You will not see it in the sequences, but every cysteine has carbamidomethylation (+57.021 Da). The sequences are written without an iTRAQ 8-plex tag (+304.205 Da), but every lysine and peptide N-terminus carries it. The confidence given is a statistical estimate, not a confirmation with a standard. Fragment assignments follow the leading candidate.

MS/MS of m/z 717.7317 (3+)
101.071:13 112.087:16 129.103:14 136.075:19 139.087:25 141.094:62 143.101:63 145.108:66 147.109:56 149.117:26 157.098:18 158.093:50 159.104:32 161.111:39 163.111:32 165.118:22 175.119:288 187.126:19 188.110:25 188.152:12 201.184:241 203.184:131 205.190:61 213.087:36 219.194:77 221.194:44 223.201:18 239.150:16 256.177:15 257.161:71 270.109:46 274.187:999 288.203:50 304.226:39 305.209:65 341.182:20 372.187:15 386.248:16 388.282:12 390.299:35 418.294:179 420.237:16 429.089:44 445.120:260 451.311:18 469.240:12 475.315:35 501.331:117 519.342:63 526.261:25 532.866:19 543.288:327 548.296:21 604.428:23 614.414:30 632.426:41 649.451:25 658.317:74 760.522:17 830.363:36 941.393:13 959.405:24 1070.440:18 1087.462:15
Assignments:
175.119 y1
274.187 y2
543.288 y5
658.317 y6
830.363 y8
959.405 y9
1087.462 y10
418.294 b1
519.342 b2
632.426 b3
532.866 b4²⁺
158.093 y1-NH3
256.177 y2-H2O
257.161 y2-NH3
372.187 y3-NH3
469.240 y4-NH3
526.261 y5-NH3
941.393 y9-H2O
1070.440 y10-NH3
501.331 b2-H2O
614.414 b3-H2O
390.299 a1
604.428 a3
213.087 internal-PD
270.109 internal-DGP
101.071 Imm-Q
112.087 Imm-R-NH3
305.209 tag ion
Peptide call: LTLKQEGDDGPDVR [99%]
Modifications: only the fixed ones; Theoretical neutral mass: 2150.1793 Da; Precursor error: -2.8 ppm; Matched intensity: 61%; Backbone bonds with an ion: 10 of 13; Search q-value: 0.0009; Measured neutral mass: 2150.173 Da; Stretches of unproven order: G7-D8, G10-D12

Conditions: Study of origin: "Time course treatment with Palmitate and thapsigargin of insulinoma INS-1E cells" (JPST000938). Sample origin: Rattus rattus. Recorded for this sample: material: INS-1E insulinoma cells; strain: INS-1E. The peptides come from proteins digested with trypsin. The instrument was LTQ Orbitrap Velos, and the fragmentation method was HCD.